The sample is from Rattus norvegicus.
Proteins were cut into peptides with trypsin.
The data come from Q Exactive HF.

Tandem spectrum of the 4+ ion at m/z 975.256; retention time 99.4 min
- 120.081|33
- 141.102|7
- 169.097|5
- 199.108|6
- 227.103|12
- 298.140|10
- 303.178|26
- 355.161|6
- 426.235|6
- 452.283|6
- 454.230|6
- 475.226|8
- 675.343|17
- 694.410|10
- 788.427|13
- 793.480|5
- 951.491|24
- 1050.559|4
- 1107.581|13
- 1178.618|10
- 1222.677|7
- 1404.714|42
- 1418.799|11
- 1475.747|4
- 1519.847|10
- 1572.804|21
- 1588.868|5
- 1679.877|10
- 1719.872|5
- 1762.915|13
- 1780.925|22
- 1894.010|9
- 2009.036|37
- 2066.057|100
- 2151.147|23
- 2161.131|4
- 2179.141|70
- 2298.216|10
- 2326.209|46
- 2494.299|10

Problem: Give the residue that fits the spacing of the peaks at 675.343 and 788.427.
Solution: The separation is 113.084, consistent with leucine or isoleucine (L/I) at residue mass 113.084.

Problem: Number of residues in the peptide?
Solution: 33 residues in total.

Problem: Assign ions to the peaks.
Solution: 120.081 is immonium F, 141.102 is internal PA-CO, 169.097 is internal PA, 199.108 is internal PE-CO, 227.103 is internal PE, 298.140 is internal APE, 303.178 is y_2, 355.161 is internal PEAG, 452.283 is b_1, 454.230 is internal PEAGV, 475.226 is y_4, 675.343 is y_6, 694.410 is b_3, 788.427 is y_7, 793.480 is b_4, 951.491 is y_8, 1050.559 is y_9, 1107.581 is y_10, 1178.618 is y_11, 1222.677 is b_8, 1404.714 is y_13, 1418.799 is b_10, 1475.747 is y_14, 1519.847 is b_11, 1572.804 is y_15, 1679.877 is b_12, 1719.872 is y_16, 1762.915 is b_13-H2O, 1780.925 is b_13, 1894.010 is b_14, 2009.036 is b_15, 2066.057 is b_16, 2151.147 is a_17, 2161.131 is b_17-H2O, 2179.141 is b_17, 2298.216 is a_18, 2326.209 is b_18, 2494.299 is b_20

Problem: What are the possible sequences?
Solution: {"[TMTpro]-FLEVGSERPVTC[Carbamidomethyl]TLDGLFPAPEAGVYLSLGDQR": "very strong, 99%"}